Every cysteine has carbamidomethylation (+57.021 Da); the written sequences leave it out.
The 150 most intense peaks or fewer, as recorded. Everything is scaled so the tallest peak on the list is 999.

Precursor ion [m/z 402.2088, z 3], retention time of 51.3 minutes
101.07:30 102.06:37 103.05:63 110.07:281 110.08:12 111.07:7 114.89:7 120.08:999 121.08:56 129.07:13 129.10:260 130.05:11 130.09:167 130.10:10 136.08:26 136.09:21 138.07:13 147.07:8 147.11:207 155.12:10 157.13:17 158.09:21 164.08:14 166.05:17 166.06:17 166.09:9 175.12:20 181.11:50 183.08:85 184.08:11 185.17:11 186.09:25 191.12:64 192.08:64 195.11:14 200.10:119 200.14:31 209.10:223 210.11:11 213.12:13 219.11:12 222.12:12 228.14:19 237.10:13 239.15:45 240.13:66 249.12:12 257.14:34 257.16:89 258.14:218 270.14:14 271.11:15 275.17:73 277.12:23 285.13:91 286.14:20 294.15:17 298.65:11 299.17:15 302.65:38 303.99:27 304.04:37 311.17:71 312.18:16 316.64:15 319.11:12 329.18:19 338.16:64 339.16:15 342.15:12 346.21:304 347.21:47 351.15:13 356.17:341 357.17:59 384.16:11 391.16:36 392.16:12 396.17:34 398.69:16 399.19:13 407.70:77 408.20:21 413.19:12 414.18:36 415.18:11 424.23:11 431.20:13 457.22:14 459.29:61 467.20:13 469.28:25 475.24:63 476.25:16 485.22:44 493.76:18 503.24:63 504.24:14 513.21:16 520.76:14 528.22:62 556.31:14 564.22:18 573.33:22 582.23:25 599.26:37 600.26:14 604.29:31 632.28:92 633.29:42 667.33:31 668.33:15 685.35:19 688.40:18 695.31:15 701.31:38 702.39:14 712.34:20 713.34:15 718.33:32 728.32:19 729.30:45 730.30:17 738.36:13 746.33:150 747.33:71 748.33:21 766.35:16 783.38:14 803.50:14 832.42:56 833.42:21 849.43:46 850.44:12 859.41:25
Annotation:
147.11 y1 +K
275.17 y2 +Q
346.21 y3 +A
459.29 y4 +I
573.33 y5 +N
702.39 y6 +E
849.43 y7 +F
493.76 y8++ +H
219.11 b2 +FA
356.17 b3 +H
503.24 b4 +F
632.28 b5 +E
316.64 b5++
746.33 b6 +N
859.41 b7 +I
129.10 y1-H2O
130.09 y1-NH3
258.14 y2-NH3
329.18 y3-NH3
556.31 y5-NH3
685.35 y6-NH3
832.42 y7-NH3
338.16 b3-H2O
728.32 b6-H2O
729.30 b6-NH3
520.76 b9-H2O++
191.12 a2
475.24 a4
604.29 a5
718.33 a6
181.11 AH-CO internal
200.10 AQ internal
200.14 NI-CO internal
209.10 AH internal
228.14 NI internal
249.12 FE-CO internal
257.14 HF-CO internal
277.12 FE internal
285.13 HF internal
299.17 NIA internal
339.16 ENI-H2O internal
357.17 ENI internal
391.16 FEN internal
396.17 HFE-H2O internal
414.18 HFE internal
485.22 AHFE internal
504.24 FENI internal
528.22 HFEN internal
101.07 Imm-Q
102.06 Imm-E
110.07 Imm-H
120.08 Imm-F
111.07 Imm-H iso1
121.08 Imm-F iso1
130.10 y1-H2O iso1
210.11 AH internal iso1
286.14 HF internal iso1
347.21 y3 iso1
392.16 FEN internal iso1
415.18 HFE internal iso1
476.25 a4 iso1
633.29 b5 iso1
730.30 b6-NH3 iso1
747.33 b6 iso1
748.33 b6 iso2
833.42 y7-NH3 iso1
850.44 y7 iso1
Likeliest peptide: FAHFENIAQK
How sure: 99%
Modifications: none
Molecular formula: C56H81N15O15
Mass error: +0.8 ppm
Share of listed intensity explained: 77%
Bonds covered: 8 of 9
Source protein: Plasminogen binding protein (HCBAA847_1973, A0AAI8QGZ8)
Protein positions: 79-88
Organism: Helicobacter cinaedi
Order not shown by the fragments: F1-A2

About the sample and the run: Taxon: Helicobacter cinaedi CCUG 18818 = ATCC BAA-847. Sample conditions: strain: ATCC BAA-847. Proteins were digested with trypsin. Data were collected on Q Exactive HF.